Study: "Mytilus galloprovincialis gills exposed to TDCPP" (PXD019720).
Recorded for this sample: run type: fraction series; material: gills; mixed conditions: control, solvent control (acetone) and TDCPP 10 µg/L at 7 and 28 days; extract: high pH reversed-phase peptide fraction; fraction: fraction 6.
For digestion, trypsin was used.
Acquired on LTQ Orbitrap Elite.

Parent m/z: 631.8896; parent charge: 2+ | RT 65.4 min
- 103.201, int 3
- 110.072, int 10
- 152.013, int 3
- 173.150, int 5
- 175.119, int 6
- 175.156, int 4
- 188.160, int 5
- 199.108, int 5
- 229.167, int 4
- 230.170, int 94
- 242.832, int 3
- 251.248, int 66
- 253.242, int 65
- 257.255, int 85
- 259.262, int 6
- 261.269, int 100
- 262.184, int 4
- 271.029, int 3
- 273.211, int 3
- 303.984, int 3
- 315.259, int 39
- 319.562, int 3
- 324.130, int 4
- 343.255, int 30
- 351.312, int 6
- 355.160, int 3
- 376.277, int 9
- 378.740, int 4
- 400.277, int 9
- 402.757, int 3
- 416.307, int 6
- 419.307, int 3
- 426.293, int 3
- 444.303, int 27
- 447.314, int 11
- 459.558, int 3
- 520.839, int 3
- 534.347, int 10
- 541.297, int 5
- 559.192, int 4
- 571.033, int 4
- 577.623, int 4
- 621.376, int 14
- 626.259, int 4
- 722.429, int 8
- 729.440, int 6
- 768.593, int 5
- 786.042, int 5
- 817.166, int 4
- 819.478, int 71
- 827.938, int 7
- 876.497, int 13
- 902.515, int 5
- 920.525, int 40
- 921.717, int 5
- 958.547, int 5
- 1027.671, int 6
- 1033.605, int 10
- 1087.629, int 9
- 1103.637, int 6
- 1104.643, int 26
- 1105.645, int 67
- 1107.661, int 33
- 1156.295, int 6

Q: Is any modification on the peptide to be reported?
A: Yes, the peptide bears a TMT 6/10/11-plex tag on the N-terminus and a TMT 6/10/11-plex tag on K8.

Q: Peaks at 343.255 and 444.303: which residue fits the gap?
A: Observed 101.048, residue mass 101.048, matched to threonine (T).

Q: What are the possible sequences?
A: [+229.1629]-ITPTSSAK[+229.1629]
Conf.: near certain, 99%
Not ruled out: none found

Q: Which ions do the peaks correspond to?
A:
whole tag	230.170
y6	819.478
y7	920.525
a1	315.259
b1	343.255
b2	444.303
y4	621.376
y2	447.314
y3	534.347
y1	376.277
y5	722.429
b5	729.440
a2	416.307
y7-18	902.515
b2-18	426.293

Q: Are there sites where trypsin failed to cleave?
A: None.

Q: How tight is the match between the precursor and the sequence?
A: Taking 631.8896 as the calculated m/z, the error equals -0.1 ppm.